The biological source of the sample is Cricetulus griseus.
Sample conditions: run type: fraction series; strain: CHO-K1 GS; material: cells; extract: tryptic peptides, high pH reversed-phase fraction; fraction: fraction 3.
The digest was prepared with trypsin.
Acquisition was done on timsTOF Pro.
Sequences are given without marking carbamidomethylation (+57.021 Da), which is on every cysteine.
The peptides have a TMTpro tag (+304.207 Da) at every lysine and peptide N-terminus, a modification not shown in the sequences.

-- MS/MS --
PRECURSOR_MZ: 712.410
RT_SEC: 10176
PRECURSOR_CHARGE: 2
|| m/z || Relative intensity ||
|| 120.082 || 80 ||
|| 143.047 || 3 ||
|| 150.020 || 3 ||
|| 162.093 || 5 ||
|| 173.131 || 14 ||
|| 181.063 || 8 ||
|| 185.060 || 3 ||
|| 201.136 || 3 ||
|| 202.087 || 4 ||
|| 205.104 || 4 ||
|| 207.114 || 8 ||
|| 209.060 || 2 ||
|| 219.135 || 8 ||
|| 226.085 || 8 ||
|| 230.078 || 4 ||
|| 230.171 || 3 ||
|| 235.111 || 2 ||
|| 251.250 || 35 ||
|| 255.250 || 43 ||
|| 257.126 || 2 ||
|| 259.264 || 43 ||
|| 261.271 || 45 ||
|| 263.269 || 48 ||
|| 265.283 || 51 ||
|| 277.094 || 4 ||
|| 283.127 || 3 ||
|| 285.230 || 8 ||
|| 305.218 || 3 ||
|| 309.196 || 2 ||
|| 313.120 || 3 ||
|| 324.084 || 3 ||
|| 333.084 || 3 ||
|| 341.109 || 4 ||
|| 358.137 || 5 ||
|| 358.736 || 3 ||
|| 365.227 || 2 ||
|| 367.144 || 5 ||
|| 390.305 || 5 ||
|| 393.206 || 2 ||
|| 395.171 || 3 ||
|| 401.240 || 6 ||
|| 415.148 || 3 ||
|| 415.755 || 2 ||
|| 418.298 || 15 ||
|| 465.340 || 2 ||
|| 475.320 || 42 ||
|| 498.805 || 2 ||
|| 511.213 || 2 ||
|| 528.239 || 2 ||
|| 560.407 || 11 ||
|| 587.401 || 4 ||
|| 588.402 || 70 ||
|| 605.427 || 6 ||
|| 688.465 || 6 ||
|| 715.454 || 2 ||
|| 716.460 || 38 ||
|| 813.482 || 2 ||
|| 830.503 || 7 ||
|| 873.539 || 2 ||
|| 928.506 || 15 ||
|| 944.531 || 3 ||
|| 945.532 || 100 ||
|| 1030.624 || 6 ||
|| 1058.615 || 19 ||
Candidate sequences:
* LGLQNDLFSL (confidence 0.99)
Formula: C59[13C]7H107N13[15N]2O19; Monoisotopic mass: 1422.8043 Da; Neutral mass: 1422.805 Da; Cleavage: one end was not made by the enzyme
Peaks accounted for:
219.135 → y2
418.298 → b1
475.320 → b2
588.402 → b3
716.460 → b4
830.503 → b5
945.532 → b6
1058.615 → b7
813.482 → b5-NH3
928.506 → b6-NH3
390.305 → a1
560.407 → a3
688.465 → a4
1030.624 → a7
230.078 → ND internal
358.137 → QND internal
120.082 → F immonium